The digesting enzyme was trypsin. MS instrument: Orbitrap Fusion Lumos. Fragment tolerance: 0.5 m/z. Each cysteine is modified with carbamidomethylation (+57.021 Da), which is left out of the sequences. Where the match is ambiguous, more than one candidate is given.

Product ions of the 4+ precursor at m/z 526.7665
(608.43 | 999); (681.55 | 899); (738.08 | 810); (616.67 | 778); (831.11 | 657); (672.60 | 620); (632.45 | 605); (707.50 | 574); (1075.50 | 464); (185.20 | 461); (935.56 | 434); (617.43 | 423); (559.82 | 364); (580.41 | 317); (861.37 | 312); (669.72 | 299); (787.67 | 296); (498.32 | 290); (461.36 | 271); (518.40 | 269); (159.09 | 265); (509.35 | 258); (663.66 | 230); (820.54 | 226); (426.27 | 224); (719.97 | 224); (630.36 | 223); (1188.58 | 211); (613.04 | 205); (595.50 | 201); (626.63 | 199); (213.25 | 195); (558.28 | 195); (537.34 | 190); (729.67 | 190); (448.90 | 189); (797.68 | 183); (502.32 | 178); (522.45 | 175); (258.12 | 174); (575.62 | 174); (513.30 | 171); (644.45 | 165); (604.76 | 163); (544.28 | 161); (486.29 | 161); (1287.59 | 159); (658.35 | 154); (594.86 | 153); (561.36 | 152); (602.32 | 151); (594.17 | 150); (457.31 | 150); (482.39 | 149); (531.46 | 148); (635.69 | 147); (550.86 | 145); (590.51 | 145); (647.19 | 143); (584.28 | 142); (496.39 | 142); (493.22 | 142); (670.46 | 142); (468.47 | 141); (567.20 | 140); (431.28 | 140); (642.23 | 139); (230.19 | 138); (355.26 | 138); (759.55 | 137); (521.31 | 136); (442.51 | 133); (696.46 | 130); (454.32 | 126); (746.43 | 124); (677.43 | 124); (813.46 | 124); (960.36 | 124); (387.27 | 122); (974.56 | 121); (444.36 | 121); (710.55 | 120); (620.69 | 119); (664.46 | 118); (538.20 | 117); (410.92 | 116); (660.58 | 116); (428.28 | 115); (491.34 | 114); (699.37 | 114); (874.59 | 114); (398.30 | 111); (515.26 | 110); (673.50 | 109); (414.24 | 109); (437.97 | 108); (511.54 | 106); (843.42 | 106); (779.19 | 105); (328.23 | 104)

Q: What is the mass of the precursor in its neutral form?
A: 2103.037 Da, where the mass equals 4 times (m/z − 1.00728).

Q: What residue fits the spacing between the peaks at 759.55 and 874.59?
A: Gap of 115.04 observed, consistent with residue mass 115.03 for aspartate (D).

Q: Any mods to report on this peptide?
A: No, nothing to report.

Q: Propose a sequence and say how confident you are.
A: WAWSVIENDEDKSQKLR
Estimated confidence: secure

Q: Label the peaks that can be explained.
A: 544.28 y4 | 759.55 y6 | 874.59 y7 | 502.32 y8++ | 559.82 y9++ | 681.55 y11++ | 738.08 y12++ | 787.67 y13++ | 831.11 y14++ | 258.12 b2 | 630.36 b5 | 398.30 y3-H2O | 426.27 b3-H2O | 513.30 b4-H2O | 230.19 a2 | 616.67 y10++ or y15+++ | 522.45 precursor-H2O++++ | 159.09 imm. W

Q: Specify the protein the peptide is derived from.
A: Secernin-1 (SCRN1, A0A6J0SI37), residues 353 to 369.

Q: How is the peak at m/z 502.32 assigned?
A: What appears at m/z 502.32 is y8++, namely the last 8 residues (EDKSQKLR), charge 2+.

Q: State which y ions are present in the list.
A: y4, y6, y7, y8, y9, y11, y12, y13 and y14.

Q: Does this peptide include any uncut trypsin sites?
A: Yes, 2: after K12 and K15.